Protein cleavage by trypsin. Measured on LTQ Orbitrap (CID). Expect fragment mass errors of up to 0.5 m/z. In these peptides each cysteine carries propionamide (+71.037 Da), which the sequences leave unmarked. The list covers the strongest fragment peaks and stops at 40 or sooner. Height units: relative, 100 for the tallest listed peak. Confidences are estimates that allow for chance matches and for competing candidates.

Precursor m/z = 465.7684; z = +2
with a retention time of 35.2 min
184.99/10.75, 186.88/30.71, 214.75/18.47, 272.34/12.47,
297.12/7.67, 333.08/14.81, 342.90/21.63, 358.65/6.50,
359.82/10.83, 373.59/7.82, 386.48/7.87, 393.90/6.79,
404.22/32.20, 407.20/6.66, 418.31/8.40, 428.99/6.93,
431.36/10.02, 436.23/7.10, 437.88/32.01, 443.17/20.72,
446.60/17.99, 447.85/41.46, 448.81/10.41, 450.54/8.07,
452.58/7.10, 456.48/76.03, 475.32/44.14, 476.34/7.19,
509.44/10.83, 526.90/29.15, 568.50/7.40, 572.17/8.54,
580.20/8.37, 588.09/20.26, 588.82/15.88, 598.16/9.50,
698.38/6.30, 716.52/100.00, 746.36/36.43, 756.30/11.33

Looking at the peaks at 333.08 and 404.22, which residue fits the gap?
Taking the difference yields 71.14, in agreement with alanine (A), residue mass 71.04.

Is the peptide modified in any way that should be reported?
The answer is no.

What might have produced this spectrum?
TLGALAATGR, 0.90

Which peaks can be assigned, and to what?
186.88 [a(2)], 333.08 [y(3)], 342.90 [b(4)], 358.65 [y(8)²⁺], 404.22 [y(4)], 456.48 [p-H2O²⁺], 475.32 [y(5)], 476.34 [y(5) isotope], 580.20 [b(7)-H2O], 588.09 [y(6)], 598.16 [b(7)], 698.38 [y(8)-H2O], 716.52 [y(8)], 756.30 [b(9)]

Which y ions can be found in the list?
y3, y4, y5, y6 and y8.

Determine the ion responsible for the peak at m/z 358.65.
For m/z 358.65, the assignment is y(8)²⁺: the last 8 residues (GALAATGR), charge 2+.

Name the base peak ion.
m/z 716.52 corresponds to y(8), i.e. the last 8 residues (GALAATGR), charge 1+.